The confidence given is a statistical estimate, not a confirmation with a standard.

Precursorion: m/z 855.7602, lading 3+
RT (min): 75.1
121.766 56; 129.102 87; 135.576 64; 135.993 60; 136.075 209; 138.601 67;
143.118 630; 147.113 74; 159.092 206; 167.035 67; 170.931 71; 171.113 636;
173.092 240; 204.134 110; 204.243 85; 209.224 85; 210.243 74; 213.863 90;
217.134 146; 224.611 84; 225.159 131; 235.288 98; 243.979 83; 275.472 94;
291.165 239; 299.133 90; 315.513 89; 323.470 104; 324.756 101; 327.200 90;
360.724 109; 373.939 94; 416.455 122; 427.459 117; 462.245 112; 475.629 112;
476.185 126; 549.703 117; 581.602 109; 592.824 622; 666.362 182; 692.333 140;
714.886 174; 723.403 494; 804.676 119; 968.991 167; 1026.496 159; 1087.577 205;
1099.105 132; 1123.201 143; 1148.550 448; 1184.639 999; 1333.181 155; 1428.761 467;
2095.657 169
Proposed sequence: GLVGSTDYTENPFPGGHIGIYVSGK (confidence 0.90)
Precursor error: +1.6 ppm
Cleavages seen: 11 of 24
Protein match: Poly(3-hydroxyalkanoate) polymerase subunit PhaC (THSYN_06910, A0A2K8U579)
Protein positions: 314-338
Protein's organism: Candidatus Thiodictyon
Neutral mass: 2564.259 Da
Order not shown by the fragments: G1-L2, S5-N11, G15-I18, G19-V22
Peak assignments:
129.102 → y1-H2O
136.075 → Imm-Y
143.118 → a2
147.113 → y1
171.113 → b2
204.134 → y2
291.165 → y3
327.200 → b4
462.245 → internal-PGGHI
592.824 → y12 2+
666.362 → y13 2+
714.886 → y14 2+
723.403 → y7
1087.577 → y11
1148.550 → y22 2+
1184.639 → y12
1428.761 → y14

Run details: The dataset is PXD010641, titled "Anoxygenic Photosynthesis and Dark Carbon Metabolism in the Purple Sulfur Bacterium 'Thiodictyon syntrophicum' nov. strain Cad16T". Taxonomy: Candidatus Thiodictyon syntrophicum str. Cad16. Recorded for this sample: strain: Cad16T; genome: GCA_002813775.1; material: cells from in situ dialysis bag culture; medium: autotrophic Pfennig's medium II; setting: Lake Cadagno chemocline, in situ. enzyme=trypsin. Setup: Q Exactive, HCD.